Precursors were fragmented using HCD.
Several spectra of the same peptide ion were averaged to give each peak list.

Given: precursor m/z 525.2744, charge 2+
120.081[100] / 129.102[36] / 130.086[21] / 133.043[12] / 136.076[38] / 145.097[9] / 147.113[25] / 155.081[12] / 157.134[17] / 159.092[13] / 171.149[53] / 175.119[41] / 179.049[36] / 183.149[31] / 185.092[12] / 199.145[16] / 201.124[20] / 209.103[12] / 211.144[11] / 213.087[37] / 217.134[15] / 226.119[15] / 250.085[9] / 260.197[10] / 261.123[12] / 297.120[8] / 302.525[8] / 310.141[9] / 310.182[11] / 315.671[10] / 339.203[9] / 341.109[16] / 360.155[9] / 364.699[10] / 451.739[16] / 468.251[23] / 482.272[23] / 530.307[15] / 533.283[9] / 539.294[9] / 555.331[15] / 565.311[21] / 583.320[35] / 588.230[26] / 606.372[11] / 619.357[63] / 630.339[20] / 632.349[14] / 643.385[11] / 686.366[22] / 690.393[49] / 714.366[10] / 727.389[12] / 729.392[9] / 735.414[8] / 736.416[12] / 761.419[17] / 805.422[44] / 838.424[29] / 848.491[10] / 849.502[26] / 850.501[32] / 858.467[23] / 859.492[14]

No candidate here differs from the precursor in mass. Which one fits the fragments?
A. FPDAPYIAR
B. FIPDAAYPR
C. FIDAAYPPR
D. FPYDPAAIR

Best fit: A

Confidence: secure, 99%
Ion assignments: 120.081 -> imm F, 136.076 -> imm Y, 175.119 -> y1, 217.134 -> a2, 310.182 -> y5(2+), 360.155 -> b3, 451.739 -> y8(2+), 619.357 -> y5, 690.393 -> y6, 805.422 -> y7